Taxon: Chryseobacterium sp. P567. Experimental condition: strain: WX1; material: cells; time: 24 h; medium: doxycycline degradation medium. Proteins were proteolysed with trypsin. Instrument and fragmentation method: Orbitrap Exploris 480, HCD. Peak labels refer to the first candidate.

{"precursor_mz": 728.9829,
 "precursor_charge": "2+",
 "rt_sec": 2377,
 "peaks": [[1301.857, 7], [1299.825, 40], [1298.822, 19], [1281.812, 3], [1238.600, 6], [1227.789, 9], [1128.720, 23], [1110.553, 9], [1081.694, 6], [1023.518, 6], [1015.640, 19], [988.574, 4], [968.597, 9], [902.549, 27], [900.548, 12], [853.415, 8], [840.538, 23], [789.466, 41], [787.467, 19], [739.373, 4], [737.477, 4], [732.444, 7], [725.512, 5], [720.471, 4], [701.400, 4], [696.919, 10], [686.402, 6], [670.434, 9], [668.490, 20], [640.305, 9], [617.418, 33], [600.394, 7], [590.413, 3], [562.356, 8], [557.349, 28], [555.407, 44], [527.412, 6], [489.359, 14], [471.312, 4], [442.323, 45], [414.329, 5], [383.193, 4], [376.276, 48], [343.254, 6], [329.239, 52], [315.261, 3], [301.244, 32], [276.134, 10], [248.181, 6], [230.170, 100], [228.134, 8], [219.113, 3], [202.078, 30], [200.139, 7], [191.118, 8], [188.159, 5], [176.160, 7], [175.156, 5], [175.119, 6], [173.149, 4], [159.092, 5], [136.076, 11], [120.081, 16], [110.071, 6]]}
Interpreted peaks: 376.276 is y_1 +K[+229.1629] | 489.359 is y_2 +L | 617.418 is y_3 +Q | 732.444 is y_4 +D | 789.466 is y_5 +G | 902.549 is y_6 +I | 1015.640 is y_7 +L | 1128.720 is y_8 +L | 329.239 is b_1 +[+229.1629]-V | 442.323 is b_2 +L | 555.407 is b_3 +L | 668.490 is b_4 +I | 725.512 is b_5 +G | 840.538 is b_6 +D | 968.597 is b_7 +Q | 600.394 is y_3-NH3 | 301.244 is a_1 | 414.329 is a_2 | 527.412 is a_3 | 720.471 is precursor-NH3^2+ | 230.170 is intact tag
What it could be:
#1 [+229.1629]-VLLIGDQLK[+229.1629] (prob. 0.90)
Formula: C62[13C]8H123N13[15N]2O17; Calculated mass: 1455.9430 Da; Error: +5.6 ppm; Measured neutral mass: 1455.951 Da